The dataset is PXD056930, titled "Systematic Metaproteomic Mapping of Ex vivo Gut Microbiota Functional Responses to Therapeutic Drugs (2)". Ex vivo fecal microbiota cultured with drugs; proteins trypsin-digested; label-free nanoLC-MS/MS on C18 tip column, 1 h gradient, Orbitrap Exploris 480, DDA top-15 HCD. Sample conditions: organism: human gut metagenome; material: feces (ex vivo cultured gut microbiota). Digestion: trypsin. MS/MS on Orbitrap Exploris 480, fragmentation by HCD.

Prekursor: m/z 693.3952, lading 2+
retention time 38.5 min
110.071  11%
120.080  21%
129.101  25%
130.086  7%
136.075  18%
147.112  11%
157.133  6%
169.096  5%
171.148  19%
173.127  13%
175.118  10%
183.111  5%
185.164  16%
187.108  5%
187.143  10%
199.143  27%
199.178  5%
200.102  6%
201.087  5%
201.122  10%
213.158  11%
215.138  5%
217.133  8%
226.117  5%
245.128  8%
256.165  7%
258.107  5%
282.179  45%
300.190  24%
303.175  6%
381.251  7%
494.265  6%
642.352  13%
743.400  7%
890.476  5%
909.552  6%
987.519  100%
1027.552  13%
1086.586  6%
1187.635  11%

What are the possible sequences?
VVTVPFTPLEQR
Confidence: near certain
Alternatives: -

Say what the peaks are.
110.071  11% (?)
120.080  21% (immonium F)
129.101  25% (?)
130.086  7% (?)
136.075  18% (?)
147.112  11% (?)
157.133  6% (?)
169.096  5% (?)
171.148  19% (a2)
173.127  13% (int VT-CO)
175.118  10% (y1)
183.111  5% (int VT-H2O)
185.164  16% (?)
187.108  5% (?)
187.143  10% (?)
199.143  27% (b2)
199.178  5% (?)
200.102  6% (?)
201.087  5% (?)
201.122  10% (int VT)
213.158  11% (?)
215.138  5% (?)
217.133  8% (int PF-CO)
226.117  5% (?)
245.128  8% (int PF)
256.165  7% (?)
258.107  5% (int EQ)
282.179  45% (b3-H2O)
300.190  24% (b3)
303.175  6% (y2)
381.251  7% (b4-H2O)
494.265  6% (y8 2+)
642.352  13% (y5)
743.400  7% (y6)
890.476  5% (?)
909.552  6% (?)
987.519  100% (y8)
1027.552  13% (?)
1086.586  6% (y9)
1187.635  11% (y10)

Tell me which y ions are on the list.
y1, y2, y5, y6, y8, y9 and y10.